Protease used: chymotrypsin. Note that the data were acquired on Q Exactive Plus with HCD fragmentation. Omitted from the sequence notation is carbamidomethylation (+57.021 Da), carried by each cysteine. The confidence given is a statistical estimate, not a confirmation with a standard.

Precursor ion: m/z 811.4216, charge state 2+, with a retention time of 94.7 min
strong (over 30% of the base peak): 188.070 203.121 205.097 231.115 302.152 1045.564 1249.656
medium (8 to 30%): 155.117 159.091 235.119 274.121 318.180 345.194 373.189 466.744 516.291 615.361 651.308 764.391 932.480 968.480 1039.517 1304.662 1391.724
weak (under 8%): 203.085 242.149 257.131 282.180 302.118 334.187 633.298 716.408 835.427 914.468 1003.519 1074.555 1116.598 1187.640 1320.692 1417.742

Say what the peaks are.
  205.097 y1
  318.180 y2
  968.480 y8
  1039.517 y9
  1249.656 y11
  1320.692 y12
  1391.724 y13
  231.115 b2
  302.152 b3
  373.189 b4
  1304.662 b13
  1417.742 b14
  203.121 a2
  345.194 a4
  203.085 internal-MA
  235.119 internal-PH
  274.121 internal-MAA
  282.180 internal-APL
  334.187 internal-PHV
  516.291 internal-PLAPH
  615.361 internal-PLAPHV
  651.308 internal-PHVTSE
  159.091 W immonium

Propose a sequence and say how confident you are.
VMAAPLAPHVTSEIW [99%]